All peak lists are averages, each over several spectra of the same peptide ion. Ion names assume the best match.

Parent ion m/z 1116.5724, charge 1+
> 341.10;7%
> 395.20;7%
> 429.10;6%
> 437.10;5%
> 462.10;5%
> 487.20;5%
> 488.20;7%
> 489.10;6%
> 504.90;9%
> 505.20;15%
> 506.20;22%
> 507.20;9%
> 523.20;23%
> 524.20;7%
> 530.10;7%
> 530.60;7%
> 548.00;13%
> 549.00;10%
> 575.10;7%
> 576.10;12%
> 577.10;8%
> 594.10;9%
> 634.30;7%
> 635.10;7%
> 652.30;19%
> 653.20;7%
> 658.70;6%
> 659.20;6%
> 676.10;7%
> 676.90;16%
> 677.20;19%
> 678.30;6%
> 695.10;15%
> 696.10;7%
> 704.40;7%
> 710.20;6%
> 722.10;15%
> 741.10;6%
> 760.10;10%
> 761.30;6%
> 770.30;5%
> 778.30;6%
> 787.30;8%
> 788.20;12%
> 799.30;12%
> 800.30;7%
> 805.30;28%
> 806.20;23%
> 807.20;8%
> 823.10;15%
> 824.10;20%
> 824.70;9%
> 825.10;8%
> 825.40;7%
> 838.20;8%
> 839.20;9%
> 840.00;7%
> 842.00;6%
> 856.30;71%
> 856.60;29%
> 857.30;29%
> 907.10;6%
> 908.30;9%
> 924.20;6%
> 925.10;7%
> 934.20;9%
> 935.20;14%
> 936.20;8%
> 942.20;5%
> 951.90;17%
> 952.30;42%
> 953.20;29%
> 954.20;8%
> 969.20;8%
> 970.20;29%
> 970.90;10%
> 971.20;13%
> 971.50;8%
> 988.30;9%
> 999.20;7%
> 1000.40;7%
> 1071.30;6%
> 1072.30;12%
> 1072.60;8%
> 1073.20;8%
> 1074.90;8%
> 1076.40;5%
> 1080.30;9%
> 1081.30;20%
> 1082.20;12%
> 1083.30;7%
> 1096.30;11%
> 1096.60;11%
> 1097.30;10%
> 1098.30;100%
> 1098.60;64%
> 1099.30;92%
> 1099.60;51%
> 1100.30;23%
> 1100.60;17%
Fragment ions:
y4	523.20
y5	652.30
y6	799.30
y7	856.30
b5	594.10
y4-H2O	505.20
b5-H2O	576.10
b7-H2O	805.30
b8-H2O	952.30
precursor-H2O	1098.30
y4 isotope	524.20
y5 isotope	653.20
y6 isotope	800.30
b8-H2O isotope	953.20
Candidates, best first:
#1 FLGFEQTFK | confident, 99%
Modifications: none; Molecular formula: C55H77N11O14; Calculated mass: 1115.5651 Da; Share of listed intensity explained: 27%; Bond coverage: 4 of 8

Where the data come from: Taxon: Escherichia coli. The data were collected using CID fragmentation. Fragments were measured at unit resolution, so match them within 0.5 m/z.